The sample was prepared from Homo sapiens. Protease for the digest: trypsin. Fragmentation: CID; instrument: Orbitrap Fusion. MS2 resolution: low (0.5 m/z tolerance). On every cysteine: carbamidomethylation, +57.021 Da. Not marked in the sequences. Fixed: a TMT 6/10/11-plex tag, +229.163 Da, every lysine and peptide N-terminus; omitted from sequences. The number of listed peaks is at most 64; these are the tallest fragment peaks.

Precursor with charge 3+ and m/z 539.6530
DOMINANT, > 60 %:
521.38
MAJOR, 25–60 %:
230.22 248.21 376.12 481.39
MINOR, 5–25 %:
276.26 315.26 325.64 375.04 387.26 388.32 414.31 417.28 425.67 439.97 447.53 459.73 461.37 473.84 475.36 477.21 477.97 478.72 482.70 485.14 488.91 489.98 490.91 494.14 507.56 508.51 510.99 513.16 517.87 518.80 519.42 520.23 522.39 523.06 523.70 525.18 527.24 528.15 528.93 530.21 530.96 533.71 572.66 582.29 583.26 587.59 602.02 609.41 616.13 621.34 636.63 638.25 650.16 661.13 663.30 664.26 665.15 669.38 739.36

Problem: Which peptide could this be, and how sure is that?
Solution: LHAVVETLVNHR [95%]

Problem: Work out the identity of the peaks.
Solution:
276.26 → b3(2+)
315.26 → a1
439.97 → b6(2+)
481.39 → b7-H2O(2+)
525.18 → y4
638.25 → y5 or y11(2+)
739.36 → y6

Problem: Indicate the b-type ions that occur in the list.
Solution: b3 and b6.